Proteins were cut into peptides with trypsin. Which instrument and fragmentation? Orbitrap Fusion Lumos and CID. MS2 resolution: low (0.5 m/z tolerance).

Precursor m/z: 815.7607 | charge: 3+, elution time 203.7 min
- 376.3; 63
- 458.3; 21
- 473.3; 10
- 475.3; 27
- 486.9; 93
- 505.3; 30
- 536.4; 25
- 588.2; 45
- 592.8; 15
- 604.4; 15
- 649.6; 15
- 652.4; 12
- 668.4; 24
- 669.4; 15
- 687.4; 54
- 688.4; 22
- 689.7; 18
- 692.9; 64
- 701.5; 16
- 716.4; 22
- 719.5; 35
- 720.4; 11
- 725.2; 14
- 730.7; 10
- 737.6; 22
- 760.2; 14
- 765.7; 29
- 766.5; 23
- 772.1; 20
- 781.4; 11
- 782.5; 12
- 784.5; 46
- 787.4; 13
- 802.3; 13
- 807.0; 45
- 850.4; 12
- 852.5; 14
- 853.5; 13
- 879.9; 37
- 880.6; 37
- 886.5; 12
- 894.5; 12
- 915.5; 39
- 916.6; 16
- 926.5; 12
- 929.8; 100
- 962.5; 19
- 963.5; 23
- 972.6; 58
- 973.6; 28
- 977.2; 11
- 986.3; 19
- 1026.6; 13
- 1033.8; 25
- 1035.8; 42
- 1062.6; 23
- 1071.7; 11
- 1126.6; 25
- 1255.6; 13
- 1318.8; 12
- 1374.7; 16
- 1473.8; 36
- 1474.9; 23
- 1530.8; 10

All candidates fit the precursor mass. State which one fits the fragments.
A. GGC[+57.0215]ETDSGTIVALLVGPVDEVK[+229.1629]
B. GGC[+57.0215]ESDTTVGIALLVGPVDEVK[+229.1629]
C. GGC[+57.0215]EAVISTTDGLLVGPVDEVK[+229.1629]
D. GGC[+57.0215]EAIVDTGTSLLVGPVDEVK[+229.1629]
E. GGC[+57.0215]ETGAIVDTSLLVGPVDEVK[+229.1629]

D, which is GGC[+57.0215]EAIVDTGTSLLVGPVDEVK[+229.1629].

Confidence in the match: confident
Matched peaks:
m/z 376.3: y1
m/z 604.4: y3
m/z 719.5: y4
m/z 915.5: y6
m/z 972.6: y7
m/z 486.9: y7^2
m/z 1071.7: y8
m/z 536.4: y8^2
m/z 649.6: y10^2
m/z 692.9: y11^2
m/z 772.1: y13^2
m/z 879.9: y15^2
m/z 929.8: y16^2
m/z 588.2: b6
m/z 687.4: b7
m/z 802.3: b8
m/z 1374.7: b14
m/z 1473.8: b15
m/z 737.6: b15^2
m/z 1530.8: b16
m/z 1035.8: b21^2
m/z 701.5: y4-H2O
m/z 1026.6: b21-H2O^2
m/z 458.3: y6^2 or y2-NH3
m/z 475.3: y2 or b5
m/z 977.2: b20-H2O^2 or y17-H2O^2
m/z 986.3: y17^2 or b20^2
m/z 688.4: b7 13C
m/z 720.4: y4 13C
m/z 916.6: y6 13C
m/z 973.6: y7 13C
m/z 1474.9: b15 13C